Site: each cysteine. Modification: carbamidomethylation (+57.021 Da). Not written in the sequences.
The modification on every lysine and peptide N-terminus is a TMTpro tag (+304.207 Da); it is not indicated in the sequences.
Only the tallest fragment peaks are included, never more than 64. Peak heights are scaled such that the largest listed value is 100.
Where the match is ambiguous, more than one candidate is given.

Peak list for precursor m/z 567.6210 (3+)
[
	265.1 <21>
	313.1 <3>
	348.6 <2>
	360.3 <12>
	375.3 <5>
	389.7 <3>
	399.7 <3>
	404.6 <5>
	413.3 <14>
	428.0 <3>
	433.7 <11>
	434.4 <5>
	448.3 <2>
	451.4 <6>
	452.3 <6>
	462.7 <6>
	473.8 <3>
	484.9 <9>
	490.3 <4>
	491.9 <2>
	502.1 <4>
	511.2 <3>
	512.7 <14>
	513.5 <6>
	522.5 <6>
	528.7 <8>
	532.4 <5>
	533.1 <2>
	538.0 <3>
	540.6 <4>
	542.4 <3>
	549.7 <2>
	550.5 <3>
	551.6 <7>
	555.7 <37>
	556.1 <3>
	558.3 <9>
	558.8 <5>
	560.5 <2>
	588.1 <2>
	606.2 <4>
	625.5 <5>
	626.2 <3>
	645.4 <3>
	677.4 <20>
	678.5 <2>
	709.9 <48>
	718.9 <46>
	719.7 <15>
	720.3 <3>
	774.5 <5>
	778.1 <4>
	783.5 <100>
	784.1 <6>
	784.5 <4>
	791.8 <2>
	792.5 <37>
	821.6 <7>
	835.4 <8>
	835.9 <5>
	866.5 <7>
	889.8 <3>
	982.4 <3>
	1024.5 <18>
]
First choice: DIWFGTPEGEFV
How sure: fairly confident
Molecular formula: C75[13C]7H114N14[15N]2O23
Calculated monoisotopic mass: 1699.8418 Da
Precursor mass error: -0.4 ppm
Intensity explained: 58%
Bonds covered: 6 of 11
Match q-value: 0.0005
Protein: Malate dehydrogenase, cytoplasmic (Mdh1, P14152)
Residues: 256-267
Observed mass: 1699.841 Da
Peaks accounted for: y2 +FV (265.1), y4 +GE (451.4), y6 +PE (677.4), y8 +GT (835.4), y9 +F (982.4), b3 2+ +DIW (360.3), b4 +F (866.5), b4 2+ (433.7), b6 +GT (1024.5), b6 2+ (512.7), b10 2+ (718.9), b11 2+ +F (792.5), b10-H2O 2+ (709.9), b11-H2O 2+ (783.5), y6 iso1 (678.5)

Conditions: Species of origin: Mus musculus. The protease here was trypsin. Tandem mass spectra were obtained on Orbitrap Eclipse by means of CID fragmentation. Fragment tolerance: 0.5 m/z.